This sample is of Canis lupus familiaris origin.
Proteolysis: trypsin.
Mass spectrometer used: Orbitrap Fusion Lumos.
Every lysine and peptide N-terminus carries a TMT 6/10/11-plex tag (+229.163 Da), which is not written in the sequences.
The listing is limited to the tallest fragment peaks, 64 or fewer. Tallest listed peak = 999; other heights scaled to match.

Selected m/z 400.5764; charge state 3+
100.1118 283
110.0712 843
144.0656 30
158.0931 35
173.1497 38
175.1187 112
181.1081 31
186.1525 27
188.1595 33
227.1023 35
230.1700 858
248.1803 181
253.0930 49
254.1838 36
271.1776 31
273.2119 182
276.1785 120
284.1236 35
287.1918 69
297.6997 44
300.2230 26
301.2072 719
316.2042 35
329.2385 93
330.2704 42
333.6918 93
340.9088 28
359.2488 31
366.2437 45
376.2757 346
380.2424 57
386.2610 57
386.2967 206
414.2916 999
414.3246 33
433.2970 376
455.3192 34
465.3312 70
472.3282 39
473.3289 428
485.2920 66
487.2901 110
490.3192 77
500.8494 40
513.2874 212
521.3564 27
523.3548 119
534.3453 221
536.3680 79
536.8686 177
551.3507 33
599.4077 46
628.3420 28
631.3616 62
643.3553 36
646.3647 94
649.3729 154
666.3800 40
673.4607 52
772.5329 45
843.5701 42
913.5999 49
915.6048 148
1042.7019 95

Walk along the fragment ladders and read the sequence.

Neutral precursor mass: 1198.707 Da, from m/z 400.5764 at charge 3+.

The y ladder begins at 19.018 (water plus a proton) and is read from the C-terminus:
y1 376.2757: +357.2579 = K(+229.16)
y2 433.2970: +57.0213 = G
y3 534.3453: +101.0483 = T
y4 649.3729: +115.0276 = D
Intact peptide (MH+) less the final y ion: 550.34 = an unassigned stretch

b ions read from the N-terminal end; the starting point is a proton (1.007):
b1 301.2072: +300.1999 = A with the terminal +229.16
b2 414.2916: +113.0844 = L/I
b3 551.3507: +137.0591 = H
b4 666.3800: +115.0293 = D
From the last b ion up to MH+ less water: 515.32 = an unassigned stretch

The peptide matched here is ALHDTGK; its mass is calculated as 1198.708 Da. The masses do not tell L from I, so that choice is not read from the ladders.

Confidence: firm
Marked peaks: 110.0712 -> imm H, 230.1700 -> cleaved tag, 253.0930 -> int. HD, 273.2119 -> a1, 276.1785 -> b3^2, 301.2072 -> b1, 333.6918 -> b4^2, 359.2488 -> y1-NH3, 376.2757 -> y1, 386.2967 -> a2, 414.2916 -> b2, 433.2970 -> y2, 523.3548 -> a3, 534.3453 -> y3, 551.3507 -> b3, 631.3616 -> y4-H2O, 649.3729 -> y4, 666.3800 -> b4